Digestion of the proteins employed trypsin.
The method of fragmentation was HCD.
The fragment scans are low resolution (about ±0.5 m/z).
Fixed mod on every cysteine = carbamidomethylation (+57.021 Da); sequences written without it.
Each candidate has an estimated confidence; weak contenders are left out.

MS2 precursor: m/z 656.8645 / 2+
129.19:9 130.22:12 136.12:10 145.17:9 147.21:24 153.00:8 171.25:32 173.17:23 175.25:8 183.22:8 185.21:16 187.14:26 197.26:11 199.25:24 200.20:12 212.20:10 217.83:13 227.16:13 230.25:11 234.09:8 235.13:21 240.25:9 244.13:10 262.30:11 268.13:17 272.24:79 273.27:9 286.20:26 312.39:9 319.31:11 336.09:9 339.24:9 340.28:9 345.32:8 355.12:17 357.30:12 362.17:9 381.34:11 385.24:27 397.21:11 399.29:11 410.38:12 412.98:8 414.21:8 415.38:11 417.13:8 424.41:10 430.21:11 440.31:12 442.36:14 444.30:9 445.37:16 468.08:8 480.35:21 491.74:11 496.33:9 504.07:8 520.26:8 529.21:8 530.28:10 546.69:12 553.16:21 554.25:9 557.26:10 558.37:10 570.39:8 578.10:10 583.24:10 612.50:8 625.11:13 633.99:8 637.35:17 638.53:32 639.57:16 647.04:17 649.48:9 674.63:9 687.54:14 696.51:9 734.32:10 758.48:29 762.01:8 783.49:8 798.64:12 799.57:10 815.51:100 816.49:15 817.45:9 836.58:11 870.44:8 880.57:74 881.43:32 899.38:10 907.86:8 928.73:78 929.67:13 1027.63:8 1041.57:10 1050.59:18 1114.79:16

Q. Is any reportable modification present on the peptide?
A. No modifications to list.

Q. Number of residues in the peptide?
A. Peptide length = 13 residues.

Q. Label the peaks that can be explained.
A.
* 815.51 = y8
* 272.24 = b3
* 928.73 = y9
* 758.48 = y7
* 385.24 = b4
* 147.21 = y1
* 173.17 = b2
* 480.35 = b5-H2O
* 1050.59 = b11-NH3
* 445.37 = y4
* 816.49 = y8 M+1
* 687.54 = y6
* 929.67 = y9 M+1
* 357.30 = a4
* 244.13 = a3
* 129.19 = y1-H2O
* 145.17 = a2

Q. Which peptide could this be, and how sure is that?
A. GDVIIGANQQAVK 98%